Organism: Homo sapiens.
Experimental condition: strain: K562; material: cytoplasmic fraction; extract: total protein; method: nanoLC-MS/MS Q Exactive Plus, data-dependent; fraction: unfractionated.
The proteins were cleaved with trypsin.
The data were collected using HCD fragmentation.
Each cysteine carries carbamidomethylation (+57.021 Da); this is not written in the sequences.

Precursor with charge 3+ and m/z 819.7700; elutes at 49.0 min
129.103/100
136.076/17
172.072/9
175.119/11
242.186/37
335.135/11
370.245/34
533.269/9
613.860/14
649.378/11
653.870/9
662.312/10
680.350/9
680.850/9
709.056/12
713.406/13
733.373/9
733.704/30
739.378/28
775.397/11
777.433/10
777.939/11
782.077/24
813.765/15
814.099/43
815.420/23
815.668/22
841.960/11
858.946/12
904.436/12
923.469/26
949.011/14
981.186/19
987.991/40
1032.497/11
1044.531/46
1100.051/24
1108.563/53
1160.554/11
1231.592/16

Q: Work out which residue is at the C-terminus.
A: Arginine, i.e. R.

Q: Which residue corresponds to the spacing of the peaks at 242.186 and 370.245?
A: The interval measures 128.059 and matches glutamine (Q), residue mass 128.059.

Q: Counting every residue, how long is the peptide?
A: Residues: 20.

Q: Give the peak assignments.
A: 175.119 = y1+ | 242.186 = b2+ | 370.245 = b3+ | 533.269 = y4+ | 613.860 = b10++ | 649.378 = b11++ | 662.312 = y5+ | 680.350 = y11++ | 680.850 = y11++ 13C | 713.406 = b12++ | 739.378 = y18+++ | 775.397 = y6+ | 777.433 = b13++ | 777.939 = b13++ 13C | 782.077 = y19+++ | 813.765 = precursor-H2O+++ | 814.099 = precursor-NH3+++ | 841.960 = b14++ | 858.946 = y14++ | 904.436 = y7+ | 923.469 = y15++ | 987.991 = y16++ | 1032.497 = y8+ | 1044.531 = y17++ | 1100.051 = y18-NH3++ | 1108.563 = y18++ | 1160.554 = y9+ | 1231.592 = y10+

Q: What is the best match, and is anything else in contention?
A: LKQIEEQTKKAQQELEEQTR
Probability correct: 99%
Other contenders: -